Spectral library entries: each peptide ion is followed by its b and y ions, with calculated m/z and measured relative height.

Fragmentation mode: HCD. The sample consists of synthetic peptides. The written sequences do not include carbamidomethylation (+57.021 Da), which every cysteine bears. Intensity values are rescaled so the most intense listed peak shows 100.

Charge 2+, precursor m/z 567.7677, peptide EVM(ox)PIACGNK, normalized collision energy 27
229.118	6	b2
318.177	4	y3
376.154	10	b3
380.195	11	y7^2
453.712	30	y8^2
478.208	8	y4
503.246	1	y9^2
549.245	21	y5
662.329	4	y6
759.382	100	y7
906.417	10	y8

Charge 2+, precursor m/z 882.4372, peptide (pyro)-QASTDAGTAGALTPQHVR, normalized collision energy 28
175.119	12	y1
270.108	4	b3
274.187	11	y2
371.156	6	b4
411.246	11	y3
486.183	42	b5
489.778	3	y9^2
525.296	4	y10^2
539.305	3	y4
557.220	32	b6
575.820	4	y11^2
604.331	10	y12^2
614.242	17	b7
636.358	100	y5
639.849	23	y13^2
715.289	17	b8
737.405	48	y6
747.887	3	y15^2
786.326	5	b9
791.403	3	y16^2
843.348	15	b10
850.489	34	y7
914.385	11	b11
921.526	18	y8
978.548	74	y9
1027.469	3	b12
1049.585	43	y10
1128.517	3	b13
1150.633	14	y11
1207.654	32	y12
1278.691	9	y13
1393.718	3	y14
1490.687	2	b16
1589.755	2	b17

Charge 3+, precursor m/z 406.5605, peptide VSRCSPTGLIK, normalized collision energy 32
147.113	72	y1
187.108	5	b2
252.123	2	b4^2
260.197	46	y2
295.639	4	b5^2
314.705	12	y6^2
343.209	7	b3
344.166	2	b6^2
373.281	6	y3
430.302	38	y4
503.239	7	b4
516.287	7	y9^2
531.350	33	y5
559.803	100	y10^2
590.271	42	b5
628.403	27	y6
715.435	3	y7
845.393	6	b8
875.466	2	y8
958.477	3	b9

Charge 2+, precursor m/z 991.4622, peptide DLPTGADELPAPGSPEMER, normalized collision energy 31
175.119	5	y1
229.118	2	b2
435.202	3	y3
555.277	3	b6
661.297	9	y5
748.329	3	y6
799.347	9	b8
805.351	2	y7
877.407	4	y17^2
902.404	34	y8
912.431	5	b9
973.441	5	y9
1070.494	100	y10
1183.578	10	y11
1312.620	5	y12
1427.647	7	y13
1498.684	2	y14
1555.706	4	y15
1656.753	2	y16

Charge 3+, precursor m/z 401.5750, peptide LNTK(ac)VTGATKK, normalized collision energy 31
147.113	66	y1
228.134	37	b2
252.661	9	y5^2
275.208	25	y2
303.184	9	y6^2
329.182	9	b3
376.255	25	y3
437.771	9	y8^2
447.293	16	y4
488.295	19	y9^2
499.287	41	b4
504.314	97	y5
545.317	25	y10^2
598.356	6	b5
605.362	100	y6
704.430	59	y7
874.536	16	y8

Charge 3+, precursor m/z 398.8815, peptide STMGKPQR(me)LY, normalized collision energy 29
189.087	9	b2
345.700	14	y5^2
409.748	6	y6^2
438.259	10	y7^2
465.282	2	y3
503.779	16	y8^2
554.303	2	y9^2
593.341	4	y4
690.393	100	y5
818.488	2	y6
875.510	10	y7

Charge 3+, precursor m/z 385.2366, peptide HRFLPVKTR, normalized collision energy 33
147.587	11	b2^2
175.119	77	y1
221.121	27	b3^2
276.167	31	y2
277.664	33	b4^2
294.167	42	b2
300.695	18	y5^2
326.190	26	b5^2
404.262	100	y3
441.236	30	b3
503.330	64	y4
508.822	5	y8^2
554.320	82	b4
600.383	75	y5

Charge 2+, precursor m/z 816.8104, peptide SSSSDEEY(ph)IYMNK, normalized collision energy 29
147.113	15	y1
175.071	45	b2
261.156	73	y2
262.103	5	b3
349.135	4	b4
392.196	65	y3
464.162	12	b5
555.260	100	y4
593.205	4	b6
668.344	36	y5
686.262	3	y10^2
722.247	4	b7
911.373	47	y6
965.277	11	b8
1040.416	44	y7
1078.361	5	b9
1169.458	15	y8
1284.485	27	y9
1371.517	16	y10
1458.549	7	y11

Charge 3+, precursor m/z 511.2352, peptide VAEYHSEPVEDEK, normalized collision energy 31
147.113	12	y1
171.113	21	b2
276.155	34	y2
300.155	2	b3
358.677	7	y6^2
391.182	13	y3
457.206	3	b8^2
520.225	13	y4
535.243	38	y9^2
600.278	2	b5
616.775	24	y10^2
619.293	4	y5
681.296	24	y11^2
687.310	1	b6
716.346	38	y6
716.815	100	y12^2
816.352	4	b7
845.389	8	y7
913.405	4	b8
932.421	36	y8
1069.480	9	y9
1232.543	3	y10

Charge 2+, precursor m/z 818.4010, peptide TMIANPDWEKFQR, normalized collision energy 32
175.119	12	y1
233.095	80	b2
303.178	3	y2
346.180	27	b3
417.217	8	b4
450.246	12	y3
553.275	25	y8^2
578.341	15	y4
610.296	14	y9^2
645.815	7	y10^2
702.357	9	y11^2
707.383	8	y5
893.463	33	y6
1008.490	9	y7
1105.542	100	y8
1219.585	27	y9
1290.623	40	y10
1403.707	10	y11

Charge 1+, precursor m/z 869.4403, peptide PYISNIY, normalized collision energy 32
261.123	100	b2
295.165	5	y2
374.207	32	b3
461.239	16	b4
496.240	2	y4
575.282	26	b5
688.366	19	b6

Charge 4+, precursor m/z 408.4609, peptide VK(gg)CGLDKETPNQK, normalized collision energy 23
147.113	7	y1
171.610	13	b2^2
243.637	41	y4^2
251.626	14	b3^2
275.171	8	y2
280.136	5	b4^2
342.214	14	b2
382.525	4	b9^3
389.214	23	y3
422.730	10	y7^2
430.543	66	y11^3
458.239	38	b7^2
480.243	71	y8^2
486.267	83	y4
502.244	9	b3
511.256	40	y12^3
522.761	30	b8^2
536.785	31	y9^2
559.266	19	b4
565.296	82	y10^2
573.285	42	b9^2
587.315	18	y5
621.811	5	b10^2
645.311	100	y11^2
716.357	11	y6
787.377	5	b6